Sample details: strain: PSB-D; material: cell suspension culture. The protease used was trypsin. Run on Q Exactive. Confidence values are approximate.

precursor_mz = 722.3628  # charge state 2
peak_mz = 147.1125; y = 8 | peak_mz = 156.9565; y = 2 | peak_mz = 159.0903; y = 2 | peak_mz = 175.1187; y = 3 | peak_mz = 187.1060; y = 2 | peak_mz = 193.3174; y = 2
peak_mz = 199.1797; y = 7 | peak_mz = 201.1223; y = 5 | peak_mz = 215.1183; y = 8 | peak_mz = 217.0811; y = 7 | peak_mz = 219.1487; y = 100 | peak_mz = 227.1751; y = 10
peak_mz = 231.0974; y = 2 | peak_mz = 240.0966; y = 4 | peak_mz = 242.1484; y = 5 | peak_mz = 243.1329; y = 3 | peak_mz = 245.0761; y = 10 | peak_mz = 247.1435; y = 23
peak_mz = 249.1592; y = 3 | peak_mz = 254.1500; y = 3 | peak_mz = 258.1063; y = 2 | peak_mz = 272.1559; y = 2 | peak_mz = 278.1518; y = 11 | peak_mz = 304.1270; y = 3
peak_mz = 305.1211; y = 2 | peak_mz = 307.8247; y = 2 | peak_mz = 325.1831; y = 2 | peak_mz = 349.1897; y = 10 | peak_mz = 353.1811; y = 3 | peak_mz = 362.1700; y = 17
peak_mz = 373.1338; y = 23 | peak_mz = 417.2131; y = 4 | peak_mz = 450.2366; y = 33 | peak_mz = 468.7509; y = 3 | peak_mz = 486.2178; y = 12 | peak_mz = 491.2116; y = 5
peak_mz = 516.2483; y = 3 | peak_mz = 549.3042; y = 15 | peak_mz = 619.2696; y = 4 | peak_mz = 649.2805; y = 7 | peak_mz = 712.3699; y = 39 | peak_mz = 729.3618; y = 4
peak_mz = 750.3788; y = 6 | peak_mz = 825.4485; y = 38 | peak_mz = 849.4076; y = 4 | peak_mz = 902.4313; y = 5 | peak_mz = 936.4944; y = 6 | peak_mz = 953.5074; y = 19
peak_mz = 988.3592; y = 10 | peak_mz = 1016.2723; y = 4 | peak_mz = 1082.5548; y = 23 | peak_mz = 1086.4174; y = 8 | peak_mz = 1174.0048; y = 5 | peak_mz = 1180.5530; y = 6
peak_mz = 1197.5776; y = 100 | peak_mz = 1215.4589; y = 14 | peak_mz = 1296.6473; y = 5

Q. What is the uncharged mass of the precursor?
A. Neutral mass = 2 × (m/z − 1.00728) = 1442.711 Da.

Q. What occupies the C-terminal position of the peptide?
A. Lysine, i.e. K.

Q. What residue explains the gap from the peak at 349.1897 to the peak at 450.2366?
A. Observed 101.0469, residue mass 101.0477, matched to threonine (T).

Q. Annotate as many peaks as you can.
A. y10 = 1197.5776, a2 = 219.1487, y6 = 712.3699, y7 = 825.4485, y4 = 450.2366, b2 = 247.1435, y9 = 1082.5548, internal-DEQ = 373.1338, y8 = 953.5074, b3 = 362.1700, y5 = 549.3042, internal-DEQI = 486.2178, y2 = 278.1518, internal-DE = 245.0761, y3 = 349.1897, y1 = 147.1125, internal-DE-CO = 217.0811, y10-NH3 = 1180.5530, y11 = 1296.6473, b4 = 491.2116, internal-QI = 242.1484, internal-VT = 201.1223, internal-EQ-H2O = 240.0966, b5 = 619.2696, internal-EQ = 258.1063

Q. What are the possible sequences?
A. FVDEQIYVTAMK, probability 99%

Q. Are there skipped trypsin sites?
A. It has none.

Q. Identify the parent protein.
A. Glutathione S-transferase U7 (GSTU7, Q9ZW24), residues 105 to 116 (not unique: other genes encoding it, 1).

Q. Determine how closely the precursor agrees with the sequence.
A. The m/z calculates to 722.3631, so the error is -0.4 ppm.

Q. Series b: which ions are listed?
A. b2, b3, b4 and b5.